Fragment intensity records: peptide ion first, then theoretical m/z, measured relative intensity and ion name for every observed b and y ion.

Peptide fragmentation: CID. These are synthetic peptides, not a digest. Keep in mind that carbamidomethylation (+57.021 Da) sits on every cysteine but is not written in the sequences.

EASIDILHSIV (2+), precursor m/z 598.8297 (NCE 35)
201.087	4	b2
288.119	4	b3
401.203	4	b4
440.232	2	b8²⁺
455.261	10	y4
483.748	12	b9²⁺
498.790	14	y9²⁺
516.230	4	b5
540.290	100	b10²⁺
568.345	18	y5
629.314	2	b6
681.429	8	y6
742.398	4	b7
796.456	22	y7
879.457	8	b8
909.540	6	y8
966.489	16	b9
996.572	10	y9
1079.573	24	b10

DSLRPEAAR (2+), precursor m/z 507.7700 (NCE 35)
175.119	6	y1
317.193	10	y3
350.198	1	y6²⁺
406.741	3	y7²⁺
450.257	100	y8²⁺
472.251	8	b4
543.289	24	y5
698.347	10	b6
699.390	4	y6
769.384	3	b7
812.474	2	y7
840.421	10	b8

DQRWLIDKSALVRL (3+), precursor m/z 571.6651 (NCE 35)
244.093	11	b2
387.271	14	y3
393.763	29	y7²⁺
400.194	4	b3
451.277	14	y8²⁺
500.355	32	y4
507.819	7	y9²⁺
528.285	43	b8²⁺
586.273	4	b4
607.320	7	b10²⁺
657.401	4	y11²⁺
658.425	100	y6
699.357	29	b5
786.520	7	y7
812.441	54	b6
901.547	11	y8
927.468	36	b7
1055.563	4	b8

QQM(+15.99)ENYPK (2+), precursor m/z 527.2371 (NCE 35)
244.166	74	y2
257.124	5	b2
399.179	26	y6²⁺
404.160	32	b3
407.229	32	y3
463.208	11	y7²⁺
521.272	100	y4
647.245	5	b5
650.314	16	y5
797.350	26	y6
925.408	11	y7

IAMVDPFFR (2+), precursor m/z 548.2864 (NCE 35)
175.119	4	y1
185.128	15	b2
316.169	23	b3
322.187	3	y2
415.237	24	b4
456.226	69	y7²⁺
469.256	3	y3
491.744	7	y8²⁺
530.264	48	b5
566.309	57	y4
627.317	1	b6
681.336	100	y5
774.385	2	b7
780.404	55	y6
911.444	58	y7
921.454	3	b8
982.482	10	y8

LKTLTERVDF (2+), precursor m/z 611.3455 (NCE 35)
242.186	24	b2
281.113	9	y2
343.234	7	b3
380.182	1	y3
421.758	3	b7²⁺
456.318	6	b4
471.293	10	b8²⁺
490.756	2	y8²⁺
528.806	62	b9²⁺
536.283	7	y4
554.803	23	y9²⁺
557.366	6	b5
665.325	8	y5
686.408	3	b6
766.373	28	y6
842.509	5	b7
879.457	27	y7
941.578	5	b8
980.505	100	y8
1056.605	1	b9

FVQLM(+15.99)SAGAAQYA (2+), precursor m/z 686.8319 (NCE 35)
253.118	32	y2
375.203	18	b3
381.177	23	y3
452.214	27	y4
488.287	18	b4
523.251	27	y5
580.273	82	y6
635.322	77	b5
651.310	59	y7
722.354	18	b6
738.342	68	y8
793.391	64	b7
850.413	14	b8
885.377	27	y9
921.450	68	b9
992.487	50	b10
998.461	23	y10
1120.546	100	b11
1225.588	5	y12

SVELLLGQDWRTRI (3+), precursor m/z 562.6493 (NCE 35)
187.108	6	b2
316.150	4	b3
366.219	6	y5²⁺
423.733	3	y6²⁺
429.234	6	b4
487.762	10	y7²⁺
516.273	100	y8²⁺
542.318	11	b5
545.352	3	y4
572.815	33	y9²⁺
629.357	21	y10²⁺
655.403	17	b6
685.899	31	y11²⁺
699.872	2	b12²⁺
712.424	3	b7
750.420	76	y12²⁺
777.923	2	b13²⁺

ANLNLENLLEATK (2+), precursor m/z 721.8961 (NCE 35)
248.160	8	y2
299.171	9	b3
319.198	23	y3
394.729	2	y7²⁺
413.214	9	b4
448.240	56	y4
526.298	28	b5
561.324	31	y5
572.814	1	y10²⁺
629.356	41	y11²⁺
655.341	11	b6
674.408	13	y6
686.378	3	y12²⁺
769.384	3	b7
788.451	52	y7
882.468	9	b8
917.494	100	y8
995.552	20	b9
1030.578	44	y9
1124.595	15	b10
1144.621	49	y10
1195.632	8	b11
1257.705	13	y11
1296.679	16	b12

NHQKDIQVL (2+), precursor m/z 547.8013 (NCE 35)
231.170	6	y2
252.109	11	b2
359.229	2	y3
368.690	3	b6²⁺
380.168	3	b3
432.720	15	b7²⁺
472.313	2	y4
482.254	100	b8²⁺
490.780	13	y8²⁺
508.263	2	b4
623.290	4	b5
715.435	5	y6
736.374	7	b6
843.493	10	y7
864.432	14	b7

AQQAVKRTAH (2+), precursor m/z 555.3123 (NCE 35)
156.077	4	y1
200.103	19	b2
227.114	5	y2
328.162	23	y3
356.217	4	y6²⁺
391.735	4	y7²⁺
399.199	24	b4
442.259	5	b8²⁺
455.764	68	y8²⁺
477.778	30	b9²⁺
484.263	43	y4
498.267	20	b5
519.794	11	y9²⁺
612.358	57	y5
711.426	41	y6
782.463	80	y7
883.511	11	b8
910.522	53	y8
954.548	100	b9